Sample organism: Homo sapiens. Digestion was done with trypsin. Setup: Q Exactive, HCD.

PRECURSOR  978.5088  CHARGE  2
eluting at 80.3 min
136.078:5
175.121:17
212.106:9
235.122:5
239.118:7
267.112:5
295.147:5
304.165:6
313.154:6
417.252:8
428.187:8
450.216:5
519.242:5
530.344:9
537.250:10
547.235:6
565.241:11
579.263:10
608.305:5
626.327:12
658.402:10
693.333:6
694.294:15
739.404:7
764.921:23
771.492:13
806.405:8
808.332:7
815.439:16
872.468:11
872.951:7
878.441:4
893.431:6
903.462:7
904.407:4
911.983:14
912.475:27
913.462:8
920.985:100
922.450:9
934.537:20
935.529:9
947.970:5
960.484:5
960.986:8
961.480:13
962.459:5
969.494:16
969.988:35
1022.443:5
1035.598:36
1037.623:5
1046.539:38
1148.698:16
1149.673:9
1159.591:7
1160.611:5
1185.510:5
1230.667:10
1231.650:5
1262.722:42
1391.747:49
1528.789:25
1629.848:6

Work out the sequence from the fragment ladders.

A neutral mass of 1955.003 Da follows from the precursor at m/z 978.5088 with charge 2+.

y series, read from the C-terminus, beginning at water plus a proton (19.018):
y1 175.121: +156.103 = R
y2 304.165: +129.044 = E
y3 417.252: +113.087 = L/I
y4 530.344: +113.092 = L/I
y5 658.402: +128.058 = Q
y6 771.492: +113.090 = L/I
y7 934.537: +163.045 = Y
y8 1035.598: +101.061 = T
y9 1148.698: +113.100 = L/I
y10 1262.722: +114.024 = N
y11 1391.747: +129.025 = E
y12 1528.789: +137.042 = H
y13 1629.848: +101.059 = T
Between the last y ion and the whole peptide (MH+): 326.16 = residues left unassigned

b ladder, starting at 1.007 for a proton, read from the N-terminus:
b(n) 428.187: +427.180 = residues left unassigned
b(n) 565.241: +137.054 = H
b(n) 694.294: +129.053 = E
b(n) 808.332: +114.038 = N
b(n) 1185.510: +377.178 = residues left unassigned

Combined: <gap 326.16>THENLTYLQLLER. These steps give only the mass of each gap. I and L are not distinguished.

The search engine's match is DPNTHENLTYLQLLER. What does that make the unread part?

DPN accounts for the 326.16 gap (calc. 326.123).
Peptide mass: 1954.975 Da (calculated).

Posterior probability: 99%
Assigned peaks:
m/z 175.121: y1
m/z 304.165: y2
m/z 417.252: y3
m/z 530.344: y4
m/z 658.402: y5
m/z 771.492: y6
m/z 934.537: y7
m/z 1035.598: y8
m/z 1148.698: y9
m/z 1262.722: y10
m/z 1391.747: y11
m/z 1528.789: y12
m/z 764.921: y12 2+
m/z 1629.848: y13
m/z 815.439: y13 2+
m/z 872.468: y14 2+
m/z 920.985: y15 2+
m/z 428.187: b4
m/z 565.241: b5
m/z 694.294: b6
m/z 808.332: b7
m/z 1022.443: b9
m/z 1185.510: b10
m/z 911.983: y15-H2O 2+
m/z 912.475: y15-NH3 2+
m/z 547.235: b5-H2O
m/z 537.250: a5
m/z 969.494: p-H2O 2+
m/z 969.988: p-NH3 2+
m/z 212.106: int. PN
m/z 239.118: int. TH
m/z 267.112: int. HE
m/z 313.154: int. PNT
m/z 450.216: int. PNTH
m/z 136.078: Imm-Y